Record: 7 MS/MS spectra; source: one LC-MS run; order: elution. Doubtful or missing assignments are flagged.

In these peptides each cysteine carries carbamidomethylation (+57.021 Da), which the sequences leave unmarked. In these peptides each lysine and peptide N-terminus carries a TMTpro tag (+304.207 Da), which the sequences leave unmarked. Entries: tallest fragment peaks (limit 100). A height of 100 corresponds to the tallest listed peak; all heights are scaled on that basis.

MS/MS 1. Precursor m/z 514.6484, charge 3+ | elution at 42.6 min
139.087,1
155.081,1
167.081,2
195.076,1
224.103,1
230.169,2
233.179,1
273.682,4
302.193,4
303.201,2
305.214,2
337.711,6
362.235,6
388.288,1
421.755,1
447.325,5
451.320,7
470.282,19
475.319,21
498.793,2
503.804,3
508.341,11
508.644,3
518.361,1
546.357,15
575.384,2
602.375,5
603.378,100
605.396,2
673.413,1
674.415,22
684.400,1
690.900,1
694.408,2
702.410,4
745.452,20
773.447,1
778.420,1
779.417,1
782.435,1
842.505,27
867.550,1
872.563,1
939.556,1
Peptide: GLAGPPAS(-18.01)PGK - 90%
Chemical formula: C58[13C]14H118N14[15N]4O18
Monoisotopic mass: 1540.9223 Da
From protein: NHS-like protein 3 (NHSL3, Q9P206)
Measured neutral mass: 1540.923 Da
Labelled peaks: 139.087: S(-18.01)P-CO internal, 155.081: GP internal, 167.081: S(-18.01)P internal, 224.103: S(-18.01)PG internal, 303.201: y3 2+, 305.214: intact tag, 337.711: y4 2+, 362.235: b1, 421.755: y6 2+, 447.325: a2, 451.320: y1, 470.282: y7 2+, 475.319: b2, 498.793: y8 2+, 508.341: y2, 508.644: precursor-H2O 3+, 518.361: a3, 546.357: b3, 575.384: a4, 603.378: b4, 605.396: y3, 674.415: y4, 745.452: y5, 842.505: y6, 939.556: y7

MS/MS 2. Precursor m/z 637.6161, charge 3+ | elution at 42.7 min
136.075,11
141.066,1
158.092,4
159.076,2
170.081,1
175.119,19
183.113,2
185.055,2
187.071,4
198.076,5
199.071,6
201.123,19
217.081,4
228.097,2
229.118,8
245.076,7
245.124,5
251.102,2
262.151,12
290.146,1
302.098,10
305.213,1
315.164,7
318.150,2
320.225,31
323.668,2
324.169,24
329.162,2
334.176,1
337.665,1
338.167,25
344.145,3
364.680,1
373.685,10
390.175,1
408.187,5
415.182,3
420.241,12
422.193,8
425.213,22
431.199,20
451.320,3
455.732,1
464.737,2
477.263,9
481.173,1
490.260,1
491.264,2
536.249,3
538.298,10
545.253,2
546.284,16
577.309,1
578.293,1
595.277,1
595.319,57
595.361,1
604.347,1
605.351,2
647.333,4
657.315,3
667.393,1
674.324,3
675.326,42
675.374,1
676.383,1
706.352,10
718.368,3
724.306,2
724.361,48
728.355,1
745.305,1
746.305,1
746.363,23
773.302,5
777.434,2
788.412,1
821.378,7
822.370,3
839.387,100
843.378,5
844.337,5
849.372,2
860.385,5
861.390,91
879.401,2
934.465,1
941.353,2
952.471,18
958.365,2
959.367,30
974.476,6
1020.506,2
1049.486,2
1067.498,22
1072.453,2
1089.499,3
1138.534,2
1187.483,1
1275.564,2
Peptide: N(+0.98)GS(+79.97)EADIDEGLYSR - 90%
Chemical formula: C70[13C]7H121N18[15N]2O34P
Monoisotopic mass: 1909.8267 Da
From protein: Ubiquitin-like modifier-activating enzyme 1 (UBA1, P22314)
Measured neutral mass: 1909.826 Da
Labelled peaks: 136.075: imm Y, 158.092: y1-NH3, 159.076: AD-CO internal, 175.119: y1, 187.071: AD internal, 201.123: DI-CO internal, 217.081: DE-CO internal, 229.118: DI internal, 245.076: DE internal, 245.124: y2-NH3, 251.102: YS internal, 262.151: y2, 302.098: DEG internal, 305.213: intact tag, 334.176: GLY internal, 344.145: DID internal, 408.187: y3-NH3, 415.182: ADID internal, 420.241: b1, 425.213: y3, 477.263: b2, 538.298: y4, 546.284: b3-H3PO4, 577.309: y5-H2O, 578.293: y5-NH3, 595.319: y5, 675.326: b4-H3PO4, 706.352: y6-H2O, 724.361: y6, 745.305: a4, 746.305: y13 2+, 746.363: b5-H3PO4, 773.302: b4, 821.378: y7-H2O, 839.387: y7, 844.337: b5, 861.390: b6-H3PO4, 934.465: y8-H2O, 941.353: b6-H2O, 952.471: y8, 959.367: b6, 974.476: b7-H3PO4, 1049.486: y9-H2O, 1067.498: y9, 1072.453: b7, 1089.499: b8-H3PO4, 1138.534: y10, 1187.483: b8, 1275.564: b10-H3PO4

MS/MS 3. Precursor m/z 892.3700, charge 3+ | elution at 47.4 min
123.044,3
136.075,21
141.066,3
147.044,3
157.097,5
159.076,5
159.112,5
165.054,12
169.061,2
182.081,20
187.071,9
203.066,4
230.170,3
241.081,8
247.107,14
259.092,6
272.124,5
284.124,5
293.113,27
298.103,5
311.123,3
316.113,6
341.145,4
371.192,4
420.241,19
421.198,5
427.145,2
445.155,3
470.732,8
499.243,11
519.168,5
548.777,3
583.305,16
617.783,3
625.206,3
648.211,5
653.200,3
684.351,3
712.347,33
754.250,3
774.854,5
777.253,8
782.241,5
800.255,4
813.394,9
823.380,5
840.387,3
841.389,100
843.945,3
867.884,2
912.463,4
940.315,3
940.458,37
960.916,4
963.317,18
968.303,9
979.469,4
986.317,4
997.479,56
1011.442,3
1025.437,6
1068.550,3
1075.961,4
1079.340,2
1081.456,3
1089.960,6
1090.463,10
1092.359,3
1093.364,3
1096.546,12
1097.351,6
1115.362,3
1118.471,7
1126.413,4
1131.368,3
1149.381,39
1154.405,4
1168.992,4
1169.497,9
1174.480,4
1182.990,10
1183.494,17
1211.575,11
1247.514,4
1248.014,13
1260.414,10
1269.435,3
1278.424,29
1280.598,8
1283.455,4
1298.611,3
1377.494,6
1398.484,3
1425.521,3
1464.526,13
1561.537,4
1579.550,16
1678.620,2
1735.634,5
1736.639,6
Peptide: no confident match
Measured neutral mass: 2674.088 Da

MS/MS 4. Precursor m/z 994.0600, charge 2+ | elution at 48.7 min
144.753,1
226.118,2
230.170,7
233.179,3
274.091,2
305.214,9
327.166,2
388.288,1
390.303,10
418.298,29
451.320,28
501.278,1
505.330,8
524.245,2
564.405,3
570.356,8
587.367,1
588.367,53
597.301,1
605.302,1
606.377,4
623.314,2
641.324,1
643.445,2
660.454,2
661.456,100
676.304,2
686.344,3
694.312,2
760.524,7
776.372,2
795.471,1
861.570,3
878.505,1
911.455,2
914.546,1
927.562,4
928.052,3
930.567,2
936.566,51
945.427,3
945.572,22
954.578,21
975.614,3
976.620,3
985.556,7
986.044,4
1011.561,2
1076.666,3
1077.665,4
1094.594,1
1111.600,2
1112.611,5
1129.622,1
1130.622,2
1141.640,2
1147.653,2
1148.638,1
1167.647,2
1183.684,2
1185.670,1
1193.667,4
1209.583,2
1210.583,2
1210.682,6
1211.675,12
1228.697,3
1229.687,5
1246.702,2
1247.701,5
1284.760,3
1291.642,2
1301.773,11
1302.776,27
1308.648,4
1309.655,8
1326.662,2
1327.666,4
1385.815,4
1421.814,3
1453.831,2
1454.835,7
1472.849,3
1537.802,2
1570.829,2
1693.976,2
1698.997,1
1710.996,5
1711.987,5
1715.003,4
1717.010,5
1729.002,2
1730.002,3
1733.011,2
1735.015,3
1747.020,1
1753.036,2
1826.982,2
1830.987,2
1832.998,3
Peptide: IST(+79.97)PQTNTVPIK - 99%
Chemical formula: C73[13C]14H150N17[15N]4O28P
Monoisotopic mass: 1986.1048 Da
From protein: WW domain-containing adapter protein with coiled-coil (WAC, Q9BTA9)
Measured neutral mass: 1986.105 Da
Labelled peaks: 226.118: PQ internal, 305.214: intact tag, 327.166: PQT internal, 390.303: a1, 418.298: b1, 451.320: y1, 505.330: b2, 564.405: y2, 588.367: b3-H3PO4, 641.324: PQTNTV internal, 643.445: y3-H2O, 661.456: y3, 686.344: b3, 760.524: y4, 861.570: y5, 911.455: b5, 975.614: y6, 976.620: y6 isotope, 1076.666: y7, 1129.622: b8-H3PO4, 1130.622: b8-H3PO4 isotope, 1209.583: b8-H2O, 1210.583: b8-H2O isotope, 1301.773: y9, 1308.648: b9-H2O, 1326.662: b9

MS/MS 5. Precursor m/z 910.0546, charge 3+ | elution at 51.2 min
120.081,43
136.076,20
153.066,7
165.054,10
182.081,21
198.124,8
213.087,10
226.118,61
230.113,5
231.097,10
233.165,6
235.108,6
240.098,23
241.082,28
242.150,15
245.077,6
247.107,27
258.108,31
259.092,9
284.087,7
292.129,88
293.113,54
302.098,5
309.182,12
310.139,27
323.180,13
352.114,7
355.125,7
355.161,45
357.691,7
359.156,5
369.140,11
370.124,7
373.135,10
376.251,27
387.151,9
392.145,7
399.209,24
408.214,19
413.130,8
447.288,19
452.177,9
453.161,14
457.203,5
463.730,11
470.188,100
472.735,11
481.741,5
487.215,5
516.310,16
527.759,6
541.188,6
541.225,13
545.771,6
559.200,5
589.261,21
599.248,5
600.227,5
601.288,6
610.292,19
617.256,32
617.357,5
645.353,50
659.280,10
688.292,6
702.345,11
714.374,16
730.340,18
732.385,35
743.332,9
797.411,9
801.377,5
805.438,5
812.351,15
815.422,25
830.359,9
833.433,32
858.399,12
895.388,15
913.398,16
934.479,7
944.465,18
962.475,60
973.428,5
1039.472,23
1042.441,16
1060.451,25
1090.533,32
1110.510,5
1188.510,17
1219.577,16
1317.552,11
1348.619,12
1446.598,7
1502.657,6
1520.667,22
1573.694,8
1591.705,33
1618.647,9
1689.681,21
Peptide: AAS(+79.97)ESTEQEEGDAPQEDFIQY - 99%
Chemical formula: C106[13C]7H168N25[15N]2O49P
Monoisotopic mass: 2727.1397 Da
From protein: Voltage-dependent calcium channel beta subunit-associated regulatory protein (CBARP, Q8N350)
Measured neutral mass: 2727.142 Da
Labelled peaks: 120.081: imm F, 136.076: imm Y, 182.081: y1, 198.124: PQ-CO internal, 213.087: TE-H2O internal, 226.118: PQ internal, 230.113: EQ-CO internal, 231.097: TE internal, 240.098: EQ-H2O internal, 241.082: EE-H2O internal, 242.150: IQ internal, 245.077: ED internal, 258.108: EQ internal, 259.092: EE internal, 284.087: EGD-H2O internal, 292.129: y2-H2O, 293.113: y2-NH3, 302.098: EGD internal, 310.139: y2, 355.125: QED-H2O internal, 355.161: PQE internal, 359.156: TEQ internal, 369.140: EQE-H2O internal, 373.135: QED internal, 376.251: b1, 387.151: EQE internal, 392.145: EDF internal, 447.288: b2, 470.188: PQED internal, 516.310: b3-H3PO4, 617.256: PQEDF internal, 645.353: b4-H3PO4, 730.340: PQEDFI internal, 732.385: b5-H3PO4, 743.332: b4, 812.351: b5-H2O, 830.359: b5, 833.433: b6-H3PO4, 913.398: b6-H2O, 962.475: b7-H3PO4, 1039.472: y8, 1042.441: b7-H2O, 1060.451: b7, 1090.533: b8-H3PO4, 1110.510: y9, 1188.510: b8, 1219.577: b9-H3PO4, 1317.552: b9, 1348.619: b10-H3PO4, 1446.598: b10, 1520.667: b12-H3PO4, 1591.705: b13-H3PO4, 1618.647: b12, 1689.681: b13

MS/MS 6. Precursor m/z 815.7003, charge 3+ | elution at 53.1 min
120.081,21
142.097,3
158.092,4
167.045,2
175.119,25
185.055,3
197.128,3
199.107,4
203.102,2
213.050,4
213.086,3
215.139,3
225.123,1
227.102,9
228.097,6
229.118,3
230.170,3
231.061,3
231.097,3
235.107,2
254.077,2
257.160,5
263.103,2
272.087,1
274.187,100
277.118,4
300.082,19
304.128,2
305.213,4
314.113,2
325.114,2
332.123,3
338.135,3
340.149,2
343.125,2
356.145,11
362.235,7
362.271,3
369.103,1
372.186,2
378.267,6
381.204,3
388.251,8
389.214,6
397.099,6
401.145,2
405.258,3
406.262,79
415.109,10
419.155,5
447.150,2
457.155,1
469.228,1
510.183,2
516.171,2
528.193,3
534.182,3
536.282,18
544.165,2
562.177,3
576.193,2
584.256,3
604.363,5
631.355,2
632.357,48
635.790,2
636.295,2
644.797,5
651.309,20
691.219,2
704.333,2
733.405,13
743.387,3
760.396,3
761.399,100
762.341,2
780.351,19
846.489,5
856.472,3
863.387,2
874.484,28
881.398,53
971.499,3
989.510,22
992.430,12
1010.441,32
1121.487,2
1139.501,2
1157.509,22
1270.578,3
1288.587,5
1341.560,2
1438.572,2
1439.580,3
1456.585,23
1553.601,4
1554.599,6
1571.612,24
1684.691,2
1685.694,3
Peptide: TPEELDDS(-18.01)DFETEDFDVR - 85%
Chemical formula: C99[13C]7H154N22[15N]2O42
Monoisotopic mass: 2444.0828 Da
From protein: Catenin alpha-1 (CTNNA1, P35221)
Measured neutral mass: 2444.079 Da
Labelled peaks: 120.081: imm F, 158.092: y1-NH3, 167.045: DS(-18.01)-H2O internal, 175.119: y1, 185.055: DS(-18.01) internal, 199.107: PE-CO internal, 203.102: ET-CO internal, 213.086: ET-H2O internal, 227.102: PE internal, 229.118: LD internal, 231.061: DD internal, 231.097: ET internal, 235.107: DF-CO internal, 257.160: y2-NH3, 263.103: DF internal, 274.187: y2, 277.118: FE internal, 300.082: DDS(-18.01) internal, 305.213: intact tag, 314.113: S(-18.01)DF-H2O internal, 332.123: S(-18.01)DF internal, 338.135: PEE-H2O internal, 356.145: PEE internal, 372.186: y3-NH3, 378.267: a1, 389.214: y3, 406.262: b1, 415.109: DDS(-18.01)D internal, 447.150: DS(-18.01)DF internal, 469.228: PEEL internal, 536.282: y4, 584.256: PEELD internal, 604.363: a3, 632.357: b3, 651.309: y5, 733.405: a4, 743.387: b4-H2O, 761.399: b4, 762.341: y6-H2O, 780.351: y6, 846.489: a5, 856.472: b5-H2O, 863.387: y7-H2O, 874.484: b5, 881.398: y7, 971.499: b6-H2O, 989.510: b6, 992.430: y8-H2O, 1010.441: y8, 1139.501: y9-H2O, 1157.509: y9, 1270.578: b9-H2O, 1288.587: b9, 1341.560: y11, 1438.572: y12-H2O, 1439.580: y12-H2O isotope, 1456.585: y12, 1553.601: y13-H2O, 1554.599: y13-NH3, 1571.612: y13, 1684.691: y14, 1685.694: y14 isotope

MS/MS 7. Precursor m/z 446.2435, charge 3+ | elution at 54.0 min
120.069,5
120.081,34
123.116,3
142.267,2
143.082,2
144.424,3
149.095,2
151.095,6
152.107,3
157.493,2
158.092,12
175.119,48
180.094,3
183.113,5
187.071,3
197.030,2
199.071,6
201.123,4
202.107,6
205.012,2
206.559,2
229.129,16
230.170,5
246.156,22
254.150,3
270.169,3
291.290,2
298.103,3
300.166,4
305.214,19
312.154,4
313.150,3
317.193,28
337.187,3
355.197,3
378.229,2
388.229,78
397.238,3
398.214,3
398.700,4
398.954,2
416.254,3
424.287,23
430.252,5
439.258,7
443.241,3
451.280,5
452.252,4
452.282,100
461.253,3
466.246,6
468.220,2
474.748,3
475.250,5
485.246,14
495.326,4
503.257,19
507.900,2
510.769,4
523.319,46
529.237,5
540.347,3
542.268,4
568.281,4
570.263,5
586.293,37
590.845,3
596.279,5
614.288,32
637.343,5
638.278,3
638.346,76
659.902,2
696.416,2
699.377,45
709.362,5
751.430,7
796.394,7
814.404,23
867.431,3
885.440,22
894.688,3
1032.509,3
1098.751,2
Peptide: FADLT(-18.01)DAAAR - 65% or FADLTD(-18.01)AAAR - 25%
From protein: Glial fibrillary acidic protein (GFAP, P14136)
Measured neutral mass: 1335.709 Da
Labelled peaks for the first candidate: 120.081: imm F, 143.082: AA internal, 158.092: y1-NH3, 175.119: y1, 187.071: AD internal, 199.071: T(-18.01)D internal, 229.129: y2-NH3, 246.156: y2, 300.166: y3-NH3, 305.214: intact tag, 312.154: DLT(-18.01) internal, 317.193: y3, 388.229: y4, 398.700: y8-H2O 2+, 424.287: a1, 452.282: b1, 485.246: y5-H2O, 495.326: a2, 503.257: y5, 523.319: b2, 568.281: y6-H2O, 586.293: y6, 638.346: b3, 699.377: y7, 751.430: b4, 796.394: y8-H2O, 814.404: y8, 867.431: y9-H2O, 885.440: y9

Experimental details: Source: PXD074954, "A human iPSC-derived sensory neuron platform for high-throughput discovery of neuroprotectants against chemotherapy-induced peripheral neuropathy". Origin (species): Homo sapiens. Conditions of this sample: run type: fraction series; extract: Fe-NTA phosphopeptide enrichment; fraction: 5. Digestion: trypsin. Precursors were fragmented using HCD; instrument: Orbitrap Ascend.